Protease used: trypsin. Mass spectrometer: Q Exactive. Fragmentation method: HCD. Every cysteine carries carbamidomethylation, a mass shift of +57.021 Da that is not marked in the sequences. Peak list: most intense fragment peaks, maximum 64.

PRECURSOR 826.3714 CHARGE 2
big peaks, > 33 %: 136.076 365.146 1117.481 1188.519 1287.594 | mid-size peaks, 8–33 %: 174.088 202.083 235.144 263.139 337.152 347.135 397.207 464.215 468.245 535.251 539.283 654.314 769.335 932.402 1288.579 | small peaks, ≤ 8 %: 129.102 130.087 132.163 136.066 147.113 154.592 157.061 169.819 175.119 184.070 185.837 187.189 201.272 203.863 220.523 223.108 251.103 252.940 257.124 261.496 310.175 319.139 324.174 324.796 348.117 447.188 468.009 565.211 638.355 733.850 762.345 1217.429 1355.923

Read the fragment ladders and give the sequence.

The precursor m/z of 826.3714 at charge 2+ translates to a neutral mass of 1650.728 Da.

y series, reading in from the C-terminus, initial value water plus a proton (19.018):
y1 147.113: +128.095 = K
y2 310.175: +163.062 = Y
y3 397.207: +87.032 = S
y4 468.245: +71.038 = A
y5 539.283: +71.038 = A
y6 654.314: +115.031 = D
y7 769.335: +115.021 = D
y8 932.402: +163.067 = Y
y10 1117.481: +185.079 = a gap (could be A + N, or G + Q, in either order)
y11 1188.519: +71.038 = A
y12 1287.594: +99.075 = V
Taking the last y ion from MH+ leaves 364.14 = a stretch of undetermined residues

b ladder from the N-terminus, baseline proton = 1.007:
b2 202.083: +201.076 = a gap (could be N + S, in either order)
b3 365.146: +163.063 = Y
b4 464.215: +99.069 = V
b5 535.251: +71.036 = A

So far the sequence reads [201.076]YVA[185.079]YDDAASYK, with masses in place of the unread parts.

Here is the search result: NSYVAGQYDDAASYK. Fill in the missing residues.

201.076 = NS (calculated 201.075)
185.079 = GQ (calculated 185.080)
Peptide mass: 1650.716 Da (calculated).

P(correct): 99%
Peak annotations: 147.113 is y1, 310.175 is y2, 397.207 is y3, 468.245 is y4, 539.283 is y5, 654.314 is y6, 769.335 is y7, 932.402 is y8, 1117.481 is y10, 1188.519 is y11, 1287.594 is y12, 202.083 is b2, 365.146 is b3, 464.215 is b4, 535.251 is b5, 129.102 is y1-H2O, 130.087 is y1-NH3, 184.070 is b2-H2O, 347.135 is b3-H2O, 348.117 is b3-NH3, 447.188 is b4-NH3, 174.088 is a2, 337.152 is a3, 223.108 is internal-SY-CO, 235.144 is internal-YV-CO, 251.103 is internal-SY, 257.124 is internal-AGQ, 263.139 is internal-YV, 136.076 is imm Y